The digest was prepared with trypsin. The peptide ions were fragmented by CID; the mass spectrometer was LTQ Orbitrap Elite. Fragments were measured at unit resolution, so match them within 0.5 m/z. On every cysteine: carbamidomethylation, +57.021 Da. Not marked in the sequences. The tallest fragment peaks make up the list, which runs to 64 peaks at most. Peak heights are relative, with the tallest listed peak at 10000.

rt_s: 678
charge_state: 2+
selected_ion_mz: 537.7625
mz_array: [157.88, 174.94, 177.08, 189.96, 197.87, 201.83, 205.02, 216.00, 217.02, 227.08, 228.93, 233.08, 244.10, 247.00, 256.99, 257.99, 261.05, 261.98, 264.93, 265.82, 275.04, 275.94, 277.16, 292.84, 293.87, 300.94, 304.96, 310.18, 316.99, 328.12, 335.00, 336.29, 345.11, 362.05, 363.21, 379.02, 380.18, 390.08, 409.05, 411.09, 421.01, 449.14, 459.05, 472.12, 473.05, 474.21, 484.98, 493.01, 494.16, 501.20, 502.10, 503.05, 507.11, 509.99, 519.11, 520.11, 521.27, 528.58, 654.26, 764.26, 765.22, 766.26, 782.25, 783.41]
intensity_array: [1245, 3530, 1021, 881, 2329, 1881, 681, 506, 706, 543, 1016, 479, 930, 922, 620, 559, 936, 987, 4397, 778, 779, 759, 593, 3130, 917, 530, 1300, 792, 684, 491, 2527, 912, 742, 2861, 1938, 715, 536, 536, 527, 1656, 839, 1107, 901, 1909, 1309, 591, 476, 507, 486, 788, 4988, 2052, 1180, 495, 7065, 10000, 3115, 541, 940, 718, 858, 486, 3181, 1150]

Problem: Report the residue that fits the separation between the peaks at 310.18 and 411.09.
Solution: The two peaks differ by 100.91; this matches threonine (T), residue mass 101.05.

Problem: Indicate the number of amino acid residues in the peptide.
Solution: 8 residues in total.

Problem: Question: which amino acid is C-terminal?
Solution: Lysine, written K.

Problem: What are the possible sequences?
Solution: YEQDKTYK
Match confidence: 0.85

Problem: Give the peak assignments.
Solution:
mz,ion
310.18,y2
411.09,y3
654.26,y5
782.25,y6
292.84,b2
421.01,b3
765.22,b6
764.26,y6-H2O
275.04,b2-H2O
264.93,a2
766.26,b6 isotope
783.41,y6 isotope

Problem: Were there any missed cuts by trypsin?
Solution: missed=1; after K5.